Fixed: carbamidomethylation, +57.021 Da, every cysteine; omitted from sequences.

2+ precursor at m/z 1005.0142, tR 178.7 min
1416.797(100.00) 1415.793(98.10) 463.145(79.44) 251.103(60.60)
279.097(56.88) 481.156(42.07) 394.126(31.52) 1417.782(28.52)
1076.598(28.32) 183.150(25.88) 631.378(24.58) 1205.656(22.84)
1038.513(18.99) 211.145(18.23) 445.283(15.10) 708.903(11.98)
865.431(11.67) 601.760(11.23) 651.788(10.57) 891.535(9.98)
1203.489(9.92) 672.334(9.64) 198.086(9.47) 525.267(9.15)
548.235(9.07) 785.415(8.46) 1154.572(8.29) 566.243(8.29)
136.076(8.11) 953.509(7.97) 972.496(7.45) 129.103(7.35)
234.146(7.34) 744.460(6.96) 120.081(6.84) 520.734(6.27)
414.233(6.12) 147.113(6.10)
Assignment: DYDSIPIEGQFISVANLK
Reliability: 99%
Mods: none | Molecular formula: C91H141N21O30 | Matched intensity: 79% | Backbone bonds with an ion: 11 of 17 | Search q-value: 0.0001
Peak assignments: 147.113: y1+; 445.283: y4+; 631.378: y6+; 744.460: y7+; 891.535: y8+; 1076.598: y10+; 1205.656: y11+; 1415.793: y13+; 279.097: b2+; 394.126: b3+; 481.156: b4+; 129.103: y1-H2O+; 463.145: b4-H2O+; 251.103: a2+; 183.150: int IP-CO; 211.145: int IP; 525.267: int PIEGQ; 672.334: int PIEGQF; 120.081: Imm-F; 136.076: Imm-Y; 1416.797: y13+ isotope

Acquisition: The proteins underwent trypsin digestion. Measurements were performed with Q Exactive as the instrument.